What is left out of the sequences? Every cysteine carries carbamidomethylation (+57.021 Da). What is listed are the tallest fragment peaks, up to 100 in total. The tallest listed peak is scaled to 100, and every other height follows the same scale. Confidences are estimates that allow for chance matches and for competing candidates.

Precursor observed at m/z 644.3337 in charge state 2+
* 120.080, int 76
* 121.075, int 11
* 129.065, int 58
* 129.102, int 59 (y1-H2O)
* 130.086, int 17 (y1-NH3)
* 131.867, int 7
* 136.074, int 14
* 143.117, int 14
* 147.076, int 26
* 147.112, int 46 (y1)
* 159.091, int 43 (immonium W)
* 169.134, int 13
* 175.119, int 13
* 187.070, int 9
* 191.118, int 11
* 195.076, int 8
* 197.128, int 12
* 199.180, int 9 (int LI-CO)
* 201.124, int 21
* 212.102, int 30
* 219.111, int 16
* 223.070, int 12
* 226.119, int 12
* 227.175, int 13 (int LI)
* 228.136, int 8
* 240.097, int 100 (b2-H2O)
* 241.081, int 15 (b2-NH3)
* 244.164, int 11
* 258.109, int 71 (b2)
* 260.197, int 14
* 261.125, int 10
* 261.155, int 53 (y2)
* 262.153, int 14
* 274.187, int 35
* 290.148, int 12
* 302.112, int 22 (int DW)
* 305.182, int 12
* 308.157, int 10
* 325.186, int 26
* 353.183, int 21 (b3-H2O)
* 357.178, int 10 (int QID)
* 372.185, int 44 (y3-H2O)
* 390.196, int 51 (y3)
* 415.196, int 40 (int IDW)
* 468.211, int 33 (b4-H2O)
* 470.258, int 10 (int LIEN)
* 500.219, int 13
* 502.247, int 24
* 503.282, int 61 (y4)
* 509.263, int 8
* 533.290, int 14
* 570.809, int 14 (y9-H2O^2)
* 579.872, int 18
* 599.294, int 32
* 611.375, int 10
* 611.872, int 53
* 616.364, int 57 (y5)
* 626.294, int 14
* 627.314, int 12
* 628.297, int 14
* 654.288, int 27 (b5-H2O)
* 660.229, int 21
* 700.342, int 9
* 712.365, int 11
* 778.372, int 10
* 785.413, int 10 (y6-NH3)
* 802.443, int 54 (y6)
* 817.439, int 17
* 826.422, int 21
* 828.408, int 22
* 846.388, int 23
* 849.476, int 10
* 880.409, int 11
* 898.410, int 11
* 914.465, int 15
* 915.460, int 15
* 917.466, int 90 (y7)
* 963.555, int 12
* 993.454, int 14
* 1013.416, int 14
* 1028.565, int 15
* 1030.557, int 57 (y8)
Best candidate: EQIDWLIENK
Reliability: confident, 99%
Runners-up: none
PTMs: none
Elemental formula: C58H90N14O19
Mass error: +1.7 ppm
Explained intensity: 51%
Cleavages seen: 8 of 9
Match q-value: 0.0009
Precursor neutral mass: 1286.653 Da

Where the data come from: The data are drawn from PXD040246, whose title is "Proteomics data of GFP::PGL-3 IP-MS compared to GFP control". Biological source: Caenorhabditis elegans. Recorded for this sample: material: embryos; treatment: heat stress (26 °C); extract: GFP-Trap immunoprecipitation. Proteins were proteolysed with trypsin. MS/MS on Orbitrap Exploris 480, fragmentation by HCD.